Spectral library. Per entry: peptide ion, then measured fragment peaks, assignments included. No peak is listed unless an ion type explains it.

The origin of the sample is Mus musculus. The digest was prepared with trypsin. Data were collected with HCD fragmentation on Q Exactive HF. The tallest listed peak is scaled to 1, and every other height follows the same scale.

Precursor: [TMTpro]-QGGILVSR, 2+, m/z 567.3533
{112.088, 0.183} [R-NH3 immonium]
{158.093, 0.298} [y1-NH3]
{175.119, 0.910} [y1]
{228.135, 0.099} [int GGI]
{245.125, 0.242} [y2-NH3]
{262.152, 0.146} [y2]
{305.215, 0.132} [intact tag]
{341.219, 0.171} [int GGIL]
{361.220, 0.098} [y3]
{433.274, 0.223} [b1]
{474.304, 0.117} [y4]
{547.318, 0.523} [b3]
{558.349, 0.155} [precursor-H2O 2+]
{632.407, 0.216} [a4]
{660.402, 1.000} [b4]
{701.432, 0.397} [y7]
{773.487, 0.734} [b5]
{872.555, 0.153} [b6]
Confidence in the match: confident

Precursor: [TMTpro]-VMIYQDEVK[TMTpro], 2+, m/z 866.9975
{136.076, 0.059} [Y immonium]
{305.214, 0.334} [intact tag]
{376.288, 0.350} [a1]
{404.283, 0.943} [b1]
{407.157, 0.062} [int YQD]
{451.321, 0.614} [y1]
{507.330, 0.076} [a2]
{535.325, 1.000} [b2]
{550.390, 0.219} [y2]
{620.414, 0.176} [a3]
{648.409, 0.621} [b3]
{661.423, 0.097} [y3-H2O]
{679.433, 0.324} [y3]
{783.480, 0.059} [a4]
{794.461, 0.231} [y4]
{811.473, 0.288} [b4]
{905.493, 0.070} [y5-NH3]
{922.519, 0.175} [y5]
{939.533, 0.123} [b5]
{1054.560, 0.296} [b6]
{1085.583, 0.280} [y6]
{1155.609, 0.046} [a7]
{1183.602, 0.256} [b7]
{1198.670, 0.064} [y7]
{1282.670, 0.125} [b8]
{1329.707, 0.135} [y8]
Confidence in the match: confident